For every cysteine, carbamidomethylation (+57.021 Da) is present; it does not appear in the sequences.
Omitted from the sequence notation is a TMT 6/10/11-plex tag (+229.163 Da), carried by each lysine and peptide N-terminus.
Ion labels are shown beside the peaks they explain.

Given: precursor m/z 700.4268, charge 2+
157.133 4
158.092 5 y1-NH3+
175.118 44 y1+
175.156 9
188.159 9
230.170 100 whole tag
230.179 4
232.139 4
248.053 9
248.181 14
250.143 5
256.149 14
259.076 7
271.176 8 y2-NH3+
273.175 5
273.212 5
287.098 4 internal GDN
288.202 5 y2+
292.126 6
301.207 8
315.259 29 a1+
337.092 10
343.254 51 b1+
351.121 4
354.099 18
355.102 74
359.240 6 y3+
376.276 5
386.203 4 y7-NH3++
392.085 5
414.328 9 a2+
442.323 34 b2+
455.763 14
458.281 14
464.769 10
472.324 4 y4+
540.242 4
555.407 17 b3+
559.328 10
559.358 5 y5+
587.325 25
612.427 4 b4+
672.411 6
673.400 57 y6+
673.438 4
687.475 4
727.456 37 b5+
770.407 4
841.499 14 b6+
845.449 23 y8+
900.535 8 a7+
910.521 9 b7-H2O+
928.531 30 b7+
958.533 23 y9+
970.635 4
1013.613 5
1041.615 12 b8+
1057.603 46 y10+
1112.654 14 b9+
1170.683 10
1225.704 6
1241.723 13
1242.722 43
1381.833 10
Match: LVLGDNSLAIR (high)
Elemental formula: C59[13C]4H111N16[15N]O18
Precursor error: -0.5 ppm
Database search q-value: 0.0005
Organism: Mus musculus
Measured neutral mass: 1398.839 Da
Order not shown by the fragments: none

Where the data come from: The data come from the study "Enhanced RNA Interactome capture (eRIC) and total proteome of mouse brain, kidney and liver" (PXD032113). The sample derives from Mus musculus. The sample: strain: C57BL/6J; genotype: wild type. The sample was digested using trypsin. Spectra from Orbitrap Fusion Lumos.